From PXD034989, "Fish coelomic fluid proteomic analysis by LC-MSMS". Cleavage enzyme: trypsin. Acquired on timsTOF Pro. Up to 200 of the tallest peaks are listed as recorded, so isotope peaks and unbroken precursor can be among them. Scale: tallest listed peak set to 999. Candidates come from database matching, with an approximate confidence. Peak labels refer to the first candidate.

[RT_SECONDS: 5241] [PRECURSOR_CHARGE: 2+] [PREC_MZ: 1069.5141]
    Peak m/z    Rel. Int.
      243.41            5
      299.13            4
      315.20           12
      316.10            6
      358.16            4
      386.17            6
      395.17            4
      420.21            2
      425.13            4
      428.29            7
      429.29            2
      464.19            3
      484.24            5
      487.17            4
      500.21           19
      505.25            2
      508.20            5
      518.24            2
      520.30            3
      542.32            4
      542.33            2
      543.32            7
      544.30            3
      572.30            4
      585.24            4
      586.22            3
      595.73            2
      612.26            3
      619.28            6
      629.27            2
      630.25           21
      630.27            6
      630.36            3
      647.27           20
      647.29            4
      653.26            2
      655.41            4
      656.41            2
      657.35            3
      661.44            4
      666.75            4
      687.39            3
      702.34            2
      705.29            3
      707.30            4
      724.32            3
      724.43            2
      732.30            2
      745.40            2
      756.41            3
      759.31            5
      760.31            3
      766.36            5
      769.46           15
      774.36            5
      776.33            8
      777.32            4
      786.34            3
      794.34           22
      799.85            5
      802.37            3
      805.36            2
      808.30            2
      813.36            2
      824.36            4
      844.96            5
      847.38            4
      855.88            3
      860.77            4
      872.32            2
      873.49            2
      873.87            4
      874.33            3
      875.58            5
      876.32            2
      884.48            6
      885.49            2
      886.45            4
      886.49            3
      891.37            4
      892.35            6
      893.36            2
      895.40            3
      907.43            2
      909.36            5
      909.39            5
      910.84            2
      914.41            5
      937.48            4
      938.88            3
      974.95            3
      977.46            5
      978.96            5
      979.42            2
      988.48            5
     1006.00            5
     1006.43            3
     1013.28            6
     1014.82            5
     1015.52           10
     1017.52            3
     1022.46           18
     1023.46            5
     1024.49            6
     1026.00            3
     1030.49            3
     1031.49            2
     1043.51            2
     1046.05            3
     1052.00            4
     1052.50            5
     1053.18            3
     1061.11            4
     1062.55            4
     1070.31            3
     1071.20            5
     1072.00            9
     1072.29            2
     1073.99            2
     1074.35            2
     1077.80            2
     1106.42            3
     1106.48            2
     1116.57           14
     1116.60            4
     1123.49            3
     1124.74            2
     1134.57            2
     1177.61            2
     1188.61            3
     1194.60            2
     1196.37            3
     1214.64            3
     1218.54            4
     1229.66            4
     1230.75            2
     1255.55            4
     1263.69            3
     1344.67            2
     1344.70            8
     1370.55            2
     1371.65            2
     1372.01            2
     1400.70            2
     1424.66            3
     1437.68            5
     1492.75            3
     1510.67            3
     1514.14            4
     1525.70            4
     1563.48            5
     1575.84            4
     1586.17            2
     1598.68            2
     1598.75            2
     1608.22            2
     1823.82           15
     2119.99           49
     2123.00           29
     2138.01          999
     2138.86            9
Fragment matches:
| m/z | ion |
|---|---|
| 315.20 | y3 |
| 428.29 | y4 |
| 542.33 | y5 |
| 655.41 | y6 |
| 769.46 | y7 |
| 884.48 | y8 |
| 1015.52 | y9 |
| 1116.57 | y10 |
| 1229.66 | y11 |
| 1344.67 | y12 |
| 977.46 | y17(2+) |
| 1026.00 | y18(2+) |
| 299.13 | b3 |
| 386.17 | b4 |
| 500.21 | b5 |
| 647.27 | b6 |
| 794.34 | b7 |
| 909.36 | b8 |
| 1022.46 | b9 |
| 1123.49 | b10 |
| 1823.82 | b16 |
| 629.27 | b6-18 |
| 630.25 | b6-17 |
| 776.33 | b7-18 |
| 777.32 | b7-17 |
| 892.35 | b8-17 |
| 1106.48 | b10-17 |
| 619.28 | a6 |
| 2138.01 | p |
| 429.29 | y4 M+1 |
| 656.41 | y6 M+1 |
| 885.49 | y8 M+1 |
| 893.36 | b8-17 M+1 |
| 1023.46 | b9 M+1 |
Interpretation: SPNSNFFDITMDNLNLPAK
Probability correct: 90%
Calculated mass: 2137.0150 Da
Explained intensity: 71%
Cleavages seen: 16 of 18
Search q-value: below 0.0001
Measured neutral mass: 2137.014 Da
Residues whose order the peaks leave open: P17-K19